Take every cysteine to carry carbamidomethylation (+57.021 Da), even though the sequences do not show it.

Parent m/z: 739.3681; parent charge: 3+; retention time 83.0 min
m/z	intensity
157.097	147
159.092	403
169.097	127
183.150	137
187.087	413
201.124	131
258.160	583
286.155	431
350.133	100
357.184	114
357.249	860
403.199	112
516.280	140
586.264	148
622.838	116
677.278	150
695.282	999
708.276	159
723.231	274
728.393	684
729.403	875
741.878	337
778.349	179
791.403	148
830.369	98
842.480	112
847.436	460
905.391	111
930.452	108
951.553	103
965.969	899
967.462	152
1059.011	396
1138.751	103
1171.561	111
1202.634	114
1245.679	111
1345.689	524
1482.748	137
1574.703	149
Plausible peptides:
#1 VWAYDVHGSGPTVSSCGVPIK [0.90]
Molecular formula: C99H150N26O30S; Precursor mass error: +4.2 ppm; Bond coverage: 8 of 20; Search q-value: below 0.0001; Source protein: Adenine nucleotide translocase lysine N-methyltransferase (Antkmt, Q501J2); Position in protein: 194-214; Neutral mass: 2215.082 Da; Residues whose order the peaks leave open: Y4-D5, G8-V13, S14-V18, P19-K21
What each peak is: int(GV) 157.097 | imm. W 159.092 | int(TV) 201.124 | a2 258.160 | b2 286.155 | int(AYD) 350.133 | y3 357.249 | y15++ 741.878 | y16++ 791.403 | y8 847.436 | y18++ 930.452 | y19++ 965.969 | y20++ 1059.011 | y14 1345.689 | y15 1482.748

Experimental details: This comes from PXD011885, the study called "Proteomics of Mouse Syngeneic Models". Organism: Mus musculus. Experimental condition: strain: RENCA; tumor type: renal cancer; extract: membrane-enriched fraction. Proteins were digested with trypsin. Acquired on Q Exactive with HCD.